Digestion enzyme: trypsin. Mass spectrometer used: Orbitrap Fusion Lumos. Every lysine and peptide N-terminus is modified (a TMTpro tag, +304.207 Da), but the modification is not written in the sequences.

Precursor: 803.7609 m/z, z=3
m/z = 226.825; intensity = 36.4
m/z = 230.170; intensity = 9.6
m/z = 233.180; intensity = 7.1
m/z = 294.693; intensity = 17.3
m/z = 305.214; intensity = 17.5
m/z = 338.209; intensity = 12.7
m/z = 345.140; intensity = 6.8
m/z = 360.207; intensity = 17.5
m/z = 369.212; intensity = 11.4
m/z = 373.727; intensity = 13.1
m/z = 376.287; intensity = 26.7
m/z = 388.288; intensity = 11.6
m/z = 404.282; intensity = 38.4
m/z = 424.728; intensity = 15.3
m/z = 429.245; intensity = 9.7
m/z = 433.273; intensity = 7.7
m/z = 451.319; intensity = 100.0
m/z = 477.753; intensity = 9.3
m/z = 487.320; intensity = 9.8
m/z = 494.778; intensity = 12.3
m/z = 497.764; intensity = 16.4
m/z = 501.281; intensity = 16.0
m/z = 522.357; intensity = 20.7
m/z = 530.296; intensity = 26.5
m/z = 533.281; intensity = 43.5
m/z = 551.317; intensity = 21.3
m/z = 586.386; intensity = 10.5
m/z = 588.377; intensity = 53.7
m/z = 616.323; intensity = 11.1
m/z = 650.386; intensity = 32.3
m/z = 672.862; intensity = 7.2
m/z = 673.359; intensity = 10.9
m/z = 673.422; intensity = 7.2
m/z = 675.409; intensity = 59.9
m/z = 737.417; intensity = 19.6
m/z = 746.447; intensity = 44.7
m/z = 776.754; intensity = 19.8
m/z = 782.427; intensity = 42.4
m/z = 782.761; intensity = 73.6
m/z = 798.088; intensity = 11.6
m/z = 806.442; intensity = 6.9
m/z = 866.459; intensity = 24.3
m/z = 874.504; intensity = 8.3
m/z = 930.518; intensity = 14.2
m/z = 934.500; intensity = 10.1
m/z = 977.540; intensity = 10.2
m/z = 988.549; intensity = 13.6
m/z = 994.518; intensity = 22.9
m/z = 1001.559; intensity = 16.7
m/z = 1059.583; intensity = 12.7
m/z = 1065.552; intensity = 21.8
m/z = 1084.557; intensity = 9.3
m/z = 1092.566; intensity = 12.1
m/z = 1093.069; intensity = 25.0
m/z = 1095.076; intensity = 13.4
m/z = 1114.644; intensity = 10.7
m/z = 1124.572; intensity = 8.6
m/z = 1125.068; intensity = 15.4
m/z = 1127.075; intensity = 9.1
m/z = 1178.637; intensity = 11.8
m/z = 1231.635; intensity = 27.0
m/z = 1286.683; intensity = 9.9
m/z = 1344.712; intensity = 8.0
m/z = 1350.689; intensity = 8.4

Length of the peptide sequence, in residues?
It contains 17 residues.

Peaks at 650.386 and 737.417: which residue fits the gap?
The step is 87.031; serine (S) has residue mass 87.032 and matches it.

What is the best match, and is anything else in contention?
{"VM(ox)VSEQALGDANQASHK": "confident, 99%"}

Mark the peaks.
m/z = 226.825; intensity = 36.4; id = unknown
m/z = 230.170; intensity = 9.6; id = unknown
m/z = 233.180; intensity = 7.1; id = unknown
m/z = 294.693; intensity = 17.3; id = y2++
m/z = 305.214; intensity = 17.5; id = intact tag
m/z = 338.209; intensity = 12.7; id = y3++
m/z = 345.140; intensity = 6.8; id = int. SEQ
m/z = 360.207; intensity = 17.5; id = unknown
m/z = 369.212; intensity = 11.4; id = unknown
m/z = 373.727; intensity = 13.1; id = y4++
m/z = 376.287; intensity = 26.7; id = a1+
m/z = 388.288; intensity = 11.6; id = unknown
m/z = 404.282; intensity = 38.4; id = b1+
m/z = 424.728; intensity = 15.3; id = unknown
m/z = 429.245; intensity = 9.7; id = y5-NH3++
m/z = 433.273; intensity = 7.7; id = unknown
m/z = 451.319; intensity = 100.0; id = y1+
m/z = 477.753; intensity = 9.3; id = unknown
m/z = 487.320; intensity = 9.8; id = b2-CH4SO+
m/z = 494.778; intensity = 12.3; id = y6++
m/z = 497.764; intensity = 16.4; id = unknown
m/z = 501.281; intensity = 16.0; id = unknown
m/z = 522.357; intensity = 20.7; id = unknown
m/z = 530.296; intensity = 26.5; id = y7++
m/z = 533.281; intensity = 43.5; id = unknown
m/z = 551.317; intensity = 21.3; id = b2+
m/z = 586.386; intensity = 10.5; id = b3-CH4SO+
m/z = 588.377; intensity = 53.7; id = y2+
m/z = 616.323; intensity = 11.1; id = y9++
m/z = 650.386; intensity = 32.3; id = b3+
m/z = 672.862; intensity = 7.2; id = y10++
m/z = 673.359; intensity = 10.9; id = y10++ M+1
m/z = 673.422; intensity = 7.2; id = b4-CH4SO+
m/z = 675.409; intensity = 59.9; id = y3+
m/z = 737.417; intensity = 19.6; id = b4+
m/z = 746.447; intensity = 44.7; id = y4+
m/z = 776.754; intensity = 19.8; id = unknown
m/z = 782.427; intensity = 42.4; id = parent-CH4SO+++
m/z = 782.761; intensity = 73.6; id = parent-CH4SO+++ M+1
m/z = 798.088; intensity = 11.6; id = parent-NH3+++
m/z = 806.442; intensity = 6.9; id = unknown
m/z = 866.459; intensity = 24.3; id = b5+
m/z = 874.504; intensity = 8.3; id = y5+
m/z = 930.518; intensity = 14.2; id = b6-CH4SO+
m/z = 934.500; intensity = 10.1; id = unknown
m/z = 977.540; intensity = 10.2; id = unknown
m/z = 988.549; intensity = 13.6; id = y6+
m/z = 994.518; intensity = 22.9; id = b6+
m/z = 1001.559; intensity = 16.7; id = b7-CH4SO+
m/z = 1059.583; intensity = 12.7; id = y7+
m/z = 1065.552; intensity = 21.8; id = b7+
m/z = 1084.557; intensity = 9.3; id = unknown
m/z = 1092.566; intensity = 12.1; id = unknown
m/z = 1093.069; intensity = 25.0; id = unknown
m/z = 1095.076; intensity = 13.4; id = unknown
m/z = 1114.644; intensity = 10.7; id = b8-CH4SO+
m/z = 1124.572; intensity = 8.6; id = unknown
m/z = 1125.068; intensity = 15.4; id = unknown
m/z = 1127.075; intensity = 9.1; id = unknown
m/z = 1178.637; intensity = 11.8; id = b8+
m/z = 1231.635; intensity = 27.0; id = y9+
m/z = 1286.683; intensity = 9.9; id = b10-CH4SO+
m/z = 1344.712; intensity = 8.0; id = y10+
m/z = 1350.689; intensity = 8.4; id = b10+

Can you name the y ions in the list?
y1, y2, y3, y4, y5, y6, y7, y9 and y10.

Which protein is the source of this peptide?
Pyruvate dehydrogenase E1 component (ace, Q6MQR6), residues 905 to 921.